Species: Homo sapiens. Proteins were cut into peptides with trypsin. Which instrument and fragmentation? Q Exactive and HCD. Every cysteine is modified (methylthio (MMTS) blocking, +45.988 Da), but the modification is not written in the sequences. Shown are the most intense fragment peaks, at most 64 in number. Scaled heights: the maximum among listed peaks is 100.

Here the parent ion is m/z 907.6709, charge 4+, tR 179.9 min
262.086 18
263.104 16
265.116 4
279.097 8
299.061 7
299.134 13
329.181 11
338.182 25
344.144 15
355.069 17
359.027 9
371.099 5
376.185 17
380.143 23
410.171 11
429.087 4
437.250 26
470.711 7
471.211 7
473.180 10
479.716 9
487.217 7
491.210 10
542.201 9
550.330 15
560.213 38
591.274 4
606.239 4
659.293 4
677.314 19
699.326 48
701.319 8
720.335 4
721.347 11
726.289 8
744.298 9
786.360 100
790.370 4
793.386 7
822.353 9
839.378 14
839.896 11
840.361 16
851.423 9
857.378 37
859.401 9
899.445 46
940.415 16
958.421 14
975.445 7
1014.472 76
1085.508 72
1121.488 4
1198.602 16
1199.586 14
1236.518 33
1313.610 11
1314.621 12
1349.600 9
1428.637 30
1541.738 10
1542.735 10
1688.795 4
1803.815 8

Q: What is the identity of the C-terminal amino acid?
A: Arginine, R.

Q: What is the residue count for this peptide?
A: It has 31 residues.

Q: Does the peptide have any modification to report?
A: Yes, namely oxidation on M1.

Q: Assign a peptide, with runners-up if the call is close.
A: M(ox)NPNSPSITYDISQLFDFIDDLADLSCLVYR, probability 99%

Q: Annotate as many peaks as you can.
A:
* 262.09 = b2
* 263.10 = internal-FD
* 265.12 = internal-TY
* 279.10 = internal-YD
* 299.13 = internal-PNS
* 329.18 = internal-ISQ
* 338.18 = y2
* 344.14 = internal-IDD
* 376.19 = internal-LFD
* 380.14 = internal-TYD
* 410.17 = internal-FDF
* 437.25 = y3
* 473.18 = b4
* 491.21 = internal-DFID
* 542.20 = b5-H2O
* 550.33 = y4
* 560.21 = b5
* 677.31 = internal-PSITYD
* 699.33 = y5
* 726.29 = b7-H2O
* 744.30 = b7
* 786.36 = y6
* 793.39 = b8-CH4SO
* 839.38 = b8-H2O
* 840.36 = b8-NH3
* 857.38 = b8
* 899.45 = y7
* 940.42 = b9-H2O
* 958.42 = b9
* 1014.47 = y8
* 1085.51 = y9
* 1121.49 = b10
* 1198.60 = y10
* 1236.52 = b11
* 1313.61 = y11
* 1314.62 = y11 13C
* 1349.60 = b12
* 1428.64 = y12
* 1541.74 = y13
* 1542.74 = y13 13C
* 1688.80 = y14
* 1803.82 = y15

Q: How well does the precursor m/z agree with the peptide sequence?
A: The computed m/z is 907.6728; the error is therefore -2.0 ppm.

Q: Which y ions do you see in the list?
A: y2, y3, y4, y5, y6, y7, y8, y9, y10, y11, y12, y13, y14 and y15.

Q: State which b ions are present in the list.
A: b2, b4, b5, b7, b8, b9, b10, b11 and b12.

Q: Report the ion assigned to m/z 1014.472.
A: Assignment for m/z 1014.472: y8, i.e. the last 8 residues (DLSCLVYR), charge 1+.